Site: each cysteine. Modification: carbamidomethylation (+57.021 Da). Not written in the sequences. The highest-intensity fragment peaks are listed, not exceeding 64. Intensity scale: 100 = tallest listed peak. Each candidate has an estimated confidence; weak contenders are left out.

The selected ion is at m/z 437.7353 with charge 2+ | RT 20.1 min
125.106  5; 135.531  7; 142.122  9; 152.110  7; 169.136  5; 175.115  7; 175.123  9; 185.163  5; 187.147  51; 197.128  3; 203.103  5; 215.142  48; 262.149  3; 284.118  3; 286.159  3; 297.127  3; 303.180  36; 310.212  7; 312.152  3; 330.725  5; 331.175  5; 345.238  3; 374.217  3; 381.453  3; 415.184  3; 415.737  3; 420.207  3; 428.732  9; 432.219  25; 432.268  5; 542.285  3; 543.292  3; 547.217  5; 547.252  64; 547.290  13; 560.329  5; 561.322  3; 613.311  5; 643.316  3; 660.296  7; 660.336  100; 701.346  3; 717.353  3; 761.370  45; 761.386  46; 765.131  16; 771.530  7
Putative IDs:
- LTIDEQR (99%)
Modified residues: none
Molecular formula: C36H63N11O14
Precursor error: +0.5 ppm
Intensity explained: 66%
Bonds covered: 6 of 6
Measured neutral mass: 873.456 Da
Peak annotations: 175.12 = y1+; 187.15 = a2+; 197.13 = b2-H2O+; 215.14 = b2+; 303.18 = y2+; 310.21 = b3-H2O+; 428.73 = prec-H2O++; 432.22 = y3+; 547.25 = y4+; 643.32 = y5-NH3+; 660.34 = y5+; 761.39 = y6+

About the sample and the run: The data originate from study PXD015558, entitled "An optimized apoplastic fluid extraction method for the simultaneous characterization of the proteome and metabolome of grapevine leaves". Species of origin: Vitis vinifera. The peptides result from digestion with trypsin. The measurements were made on TripleTOF 6600.